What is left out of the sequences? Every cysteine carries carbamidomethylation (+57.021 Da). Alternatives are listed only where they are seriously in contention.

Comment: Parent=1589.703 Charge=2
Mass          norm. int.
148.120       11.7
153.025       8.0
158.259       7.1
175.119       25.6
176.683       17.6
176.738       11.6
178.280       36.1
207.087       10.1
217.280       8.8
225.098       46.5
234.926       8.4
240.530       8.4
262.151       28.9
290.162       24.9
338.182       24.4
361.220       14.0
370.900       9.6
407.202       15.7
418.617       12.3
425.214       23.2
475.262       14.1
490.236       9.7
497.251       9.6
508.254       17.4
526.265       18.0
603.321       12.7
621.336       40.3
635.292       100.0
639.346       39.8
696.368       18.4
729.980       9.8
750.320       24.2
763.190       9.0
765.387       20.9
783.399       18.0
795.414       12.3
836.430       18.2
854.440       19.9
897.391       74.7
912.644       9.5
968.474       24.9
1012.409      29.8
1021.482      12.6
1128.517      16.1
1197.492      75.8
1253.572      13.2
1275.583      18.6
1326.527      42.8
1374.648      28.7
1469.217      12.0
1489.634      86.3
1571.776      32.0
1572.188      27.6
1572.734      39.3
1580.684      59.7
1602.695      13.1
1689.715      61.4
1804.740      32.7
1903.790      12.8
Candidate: HSLSTLGSANCFVDSLYEGQDFDCNVSR
ID confidence: 0.99
Other possibilities: none close
Theoretical neutral mass: 3177.3768 Da
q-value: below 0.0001
Protein match: Heat shock 70 kDa protein 14 (Hspa14, Q99M31)
Neutral mass: 3177.391 Da
Order taken from the database: H1-S2, L16-Y17, G19-Q20
What each peak is:
| m/z | ion |
|---|---|
| 175.119 | y1 |
| 207.087 | b2-H2O |
| 225.098 | b2 |
| 262.151 | y2 |
| 338.182 | b3 |
| 361.220 | y3 |
| 407.202 | b4-H2O |
| 425.214 | b4 |
| 475.262 | y4 |
| 508.254 | b5-H2O |
| 526.265 | b5 |
| 621.336 | b6-H2O |
| 635.292 | y5 |
| 639.346 | b6 |
| 696.368 | b7 |
| 750.320 | y6 |
| 765.387 | b8-H2O |
| 783.399 | b8 |
| 836.430 | b9-H2O |
| 854.440 | b9 |
| 897.391 | y7 |
| 968.474 | b10 |
| 1012.409 | y8 |
| 1128.517 | b11 |
| 1197.492 | y10 |
| 1275.583 | b12 |
| 1326.527 | y11 |
| 1374.648 | b13 |
| 1580.684 | parent-H2O²⁺ |
| 1602.695 | y13 |
| 1689.715 | y14 |
| 1804.740 | y15 |
| 1903.790 | y16 |

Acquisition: Sampled organism(s): Mus musculus. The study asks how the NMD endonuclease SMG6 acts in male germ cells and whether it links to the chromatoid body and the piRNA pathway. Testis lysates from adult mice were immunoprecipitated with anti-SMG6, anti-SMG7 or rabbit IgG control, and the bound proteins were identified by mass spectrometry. Conditions of this sample: material: chromatoid body from testis; genotype: Smg6 germ-cell conditional knockout (Ngn3-Cre); extract: DDX4 immunoprecipitation (chromatoid body isolation). The protease used was trypsin. Tandem mass spectra were obtained on LTQ Orbitrap Elite by means of HCD fragmentation.